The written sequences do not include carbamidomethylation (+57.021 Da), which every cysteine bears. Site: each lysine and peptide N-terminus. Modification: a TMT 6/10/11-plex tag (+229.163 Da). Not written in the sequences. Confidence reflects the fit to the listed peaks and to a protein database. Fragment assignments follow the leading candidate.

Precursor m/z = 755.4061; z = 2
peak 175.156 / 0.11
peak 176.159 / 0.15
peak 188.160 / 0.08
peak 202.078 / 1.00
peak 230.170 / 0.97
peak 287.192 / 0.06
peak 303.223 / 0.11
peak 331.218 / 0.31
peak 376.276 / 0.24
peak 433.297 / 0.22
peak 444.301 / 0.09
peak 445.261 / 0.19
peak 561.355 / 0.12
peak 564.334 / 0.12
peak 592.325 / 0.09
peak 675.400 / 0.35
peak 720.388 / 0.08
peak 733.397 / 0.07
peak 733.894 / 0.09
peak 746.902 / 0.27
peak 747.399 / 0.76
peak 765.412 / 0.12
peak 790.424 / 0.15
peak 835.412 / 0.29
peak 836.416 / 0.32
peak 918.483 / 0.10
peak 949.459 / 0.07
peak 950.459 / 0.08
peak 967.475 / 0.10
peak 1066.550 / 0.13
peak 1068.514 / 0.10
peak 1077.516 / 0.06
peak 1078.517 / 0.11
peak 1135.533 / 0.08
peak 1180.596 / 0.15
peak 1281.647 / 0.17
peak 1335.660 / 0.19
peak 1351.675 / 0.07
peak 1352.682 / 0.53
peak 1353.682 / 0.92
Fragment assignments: [(376.276, "y1"), (433.297, "y2"), (561.355, "y3"), (675.400, "y4"), (790.424, "y5"), (918.483, "y6"), (331.218, "b1"), (445.261, "b2"), (592.325, "b3"), (720.388, "b4"), (835.412, "b5"), (949.459, "b6"), (1077.516, "b7"), (303.223, "a1"), (564.334, "a3"), (230.170, "tag ion"), (950.459, "b6 13C")]
Sequence: TNFQDNQGK
Confidence: 0.99
Chemical formula: C59[13C]8H106N16[15N]2O21
Share of listed intensity explained: 38%
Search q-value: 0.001
Stretches of unproven order: none

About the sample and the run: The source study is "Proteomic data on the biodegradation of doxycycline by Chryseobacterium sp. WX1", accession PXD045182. Sample from Chryseobacterium sp. P567. The digest was prepared with trypsin. Instrument used: Orbitrap Exploris 480. Fragmentation used: HCD.